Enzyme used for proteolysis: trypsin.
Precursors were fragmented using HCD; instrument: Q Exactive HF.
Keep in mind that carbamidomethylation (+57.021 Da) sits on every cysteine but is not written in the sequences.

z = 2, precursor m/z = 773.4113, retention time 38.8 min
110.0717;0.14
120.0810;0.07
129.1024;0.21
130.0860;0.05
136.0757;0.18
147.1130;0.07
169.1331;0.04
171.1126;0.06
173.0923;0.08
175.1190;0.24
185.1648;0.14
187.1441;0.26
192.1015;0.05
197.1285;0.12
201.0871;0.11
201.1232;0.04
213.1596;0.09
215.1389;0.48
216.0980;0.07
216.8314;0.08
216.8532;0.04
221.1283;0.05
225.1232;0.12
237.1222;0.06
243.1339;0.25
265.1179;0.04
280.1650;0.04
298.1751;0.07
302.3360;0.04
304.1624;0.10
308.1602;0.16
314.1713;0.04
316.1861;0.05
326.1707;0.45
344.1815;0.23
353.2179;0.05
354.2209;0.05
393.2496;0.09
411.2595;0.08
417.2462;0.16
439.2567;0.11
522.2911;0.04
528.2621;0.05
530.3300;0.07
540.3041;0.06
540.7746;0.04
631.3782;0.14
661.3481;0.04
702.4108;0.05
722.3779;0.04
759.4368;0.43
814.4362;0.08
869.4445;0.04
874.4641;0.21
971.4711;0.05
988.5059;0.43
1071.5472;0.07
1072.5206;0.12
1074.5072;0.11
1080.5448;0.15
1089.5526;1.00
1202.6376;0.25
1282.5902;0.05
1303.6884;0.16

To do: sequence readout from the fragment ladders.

Converting the precursor at m/z 773.4113 (2+) to neutral mass gives 1544.808 Da.

y ions: C-terminus first, starting mass water plus a proton (19.018):
y1 175.1190: +156.1012 = R
y2 304.1624: +129.0434 = E
y3 417.2462: +113.0838 = L/I
y4 530.3300: +113.0838 = L/I
y5 631.3782: +101.0482 = T
y6 702.4108: +71.0326 = A
y7 759.4368: +57.0260 = G
y8 874.4641: +115.0273 = D
y9 988.5059: +114.0418 = N
y10 1089.5526: +101.0467 = T
y11 1202.6376: +113.0850 = L/I
y12 1303.6884: +101.0508 = T
The gap from the last y ion to the whole peptide (MH+) is 242.13, which corresponds to perhaps E + L/I, or K + N (order unknown)

Stepping through the b ions from the N-terminus, beginning from a proton (1.007):
b2 243.1339: +242.1266 = perhaps E + L/I, or K + N (order unknown)
b3 344.1815: +101.0476 = T

From these steps alone: [gap 242.1266]TLTNDGATLLER. Leu and Ile weigh the same, so both are written L.

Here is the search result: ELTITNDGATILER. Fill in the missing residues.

EL accounts for the 242.1266 gap (calc. 242.127).
Its calculated mass is 1544.805 Da, and the precursor gives 1544.808.

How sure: 99%
Peak identities: internal AT (173.0923); y1 (175.1190); a2 (215.1389); internal TN (216.0980); b2-H2O (225.1232); b2 (243.1339); y2 (304.1624); a3 (316.1861); b3-H2O (326.1707); b3 (344.1815); y3 (417.2462); b4-H2O (439.2567); y4 (530.3300); b5-H2O (540.3041); y5 (631.3782); y6 (702.4108); y7 (759.4368); y8 (874.4641); y9-NH3 (971.4711); y9 (988.5059); y10-H2O (1071.5472); y10-NH3 (1072.5206); y10 (1089.5526); y11 (1202.6376); y12 (1303.6884)